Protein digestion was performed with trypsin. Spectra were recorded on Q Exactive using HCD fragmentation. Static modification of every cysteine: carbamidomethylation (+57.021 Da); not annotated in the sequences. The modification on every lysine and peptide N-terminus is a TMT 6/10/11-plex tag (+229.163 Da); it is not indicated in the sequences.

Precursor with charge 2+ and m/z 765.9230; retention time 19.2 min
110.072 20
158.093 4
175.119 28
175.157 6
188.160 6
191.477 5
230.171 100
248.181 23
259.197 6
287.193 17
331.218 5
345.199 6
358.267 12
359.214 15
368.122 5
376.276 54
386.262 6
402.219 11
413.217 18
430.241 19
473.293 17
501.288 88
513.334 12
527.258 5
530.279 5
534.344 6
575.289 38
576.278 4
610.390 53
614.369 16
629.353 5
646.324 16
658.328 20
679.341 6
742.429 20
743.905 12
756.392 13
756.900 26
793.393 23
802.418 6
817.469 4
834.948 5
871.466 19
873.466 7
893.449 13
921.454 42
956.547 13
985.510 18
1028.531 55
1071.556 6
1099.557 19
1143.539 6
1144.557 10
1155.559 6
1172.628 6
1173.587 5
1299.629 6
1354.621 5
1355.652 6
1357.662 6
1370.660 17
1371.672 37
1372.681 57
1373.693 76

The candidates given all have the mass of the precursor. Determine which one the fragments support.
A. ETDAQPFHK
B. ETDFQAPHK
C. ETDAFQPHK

Pick C, ETDAFQPHK.

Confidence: almost certain
Annotation: 230.171: intact tag, 376.276: y1, 610.390: y3, 921.454: b6, 575.289: b3, 793.393: b5, 110.072: imm(H), 646.324: b4, 359.214: b1, 956.547: y6, 513.334: y2, 358.267: y1-H2O, 1155.559: b8, 1172.628: y8, 331.218: a1
Another precursor seems to contribute: GVDLQENNPASR, 2+, precursor 764.90. Ions: 175.119: y1, 386.262: b2, 430.241: y4, 501.288: b3, 614.369: b4, 658.328: y6, 742.429: b5, 985.510: b7, 1099.557: b8, 1143.539: y10